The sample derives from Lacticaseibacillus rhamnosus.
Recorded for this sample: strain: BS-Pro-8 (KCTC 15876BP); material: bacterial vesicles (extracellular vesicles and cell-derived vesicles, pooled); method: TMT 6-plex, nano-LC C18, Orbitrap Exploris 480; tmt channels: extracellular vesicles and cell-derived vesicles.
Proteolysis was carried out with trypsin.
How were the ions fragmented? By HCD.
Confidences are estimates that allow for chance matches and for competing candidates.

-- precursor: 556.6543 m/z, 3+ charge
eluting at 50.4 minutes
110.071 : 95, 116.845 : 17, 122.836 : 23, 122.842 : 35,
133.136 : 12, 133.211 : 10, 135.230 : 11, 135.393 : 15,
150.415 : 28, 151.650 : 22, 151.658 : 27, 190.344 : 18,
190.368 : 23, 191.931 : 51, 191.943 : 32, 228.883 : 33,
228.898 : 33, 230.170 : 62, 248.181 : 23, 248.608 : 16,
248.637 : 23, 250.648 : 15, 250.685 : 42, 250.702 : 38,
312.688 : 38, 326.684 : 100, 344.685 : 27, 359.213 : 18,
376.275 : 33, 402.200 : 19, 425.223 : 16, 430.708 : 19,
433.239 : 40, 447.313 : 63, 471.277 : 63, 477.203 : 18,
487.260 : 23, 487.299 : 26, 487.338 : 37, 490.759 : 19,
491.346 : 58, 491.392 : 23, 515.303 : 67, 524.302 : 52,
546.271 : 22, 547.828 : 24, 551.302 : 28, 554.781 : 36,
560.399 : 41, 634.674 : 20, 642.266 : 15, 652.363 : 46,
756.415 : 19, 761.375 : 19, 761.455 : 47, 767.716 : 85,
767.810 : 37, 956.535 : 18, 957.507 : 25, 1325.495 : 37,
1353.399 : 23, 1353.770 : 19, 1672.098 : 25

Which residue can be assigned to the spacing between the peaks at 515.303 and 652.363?
Gap: 137.060 | Match: histidine (H) | Residue mass: 137.059

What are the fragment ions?
110.07 -> imm. H, 230.17 -> whole tag, 326.68 -> b4(2+), 376.28 -> y1, 433.24 -> b6(2+), 447.31 -> y2, 515.30 -> b3, 546.27 -> b8-NH3(2+), 554.78 -> b8(2+), 560.40 -> y3, 652.36 -> b4

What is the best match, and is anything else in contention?
(tmt)-AVDHVNNEIAK(tmt)
Estimated confidence: 99%

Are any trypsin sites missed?
None present.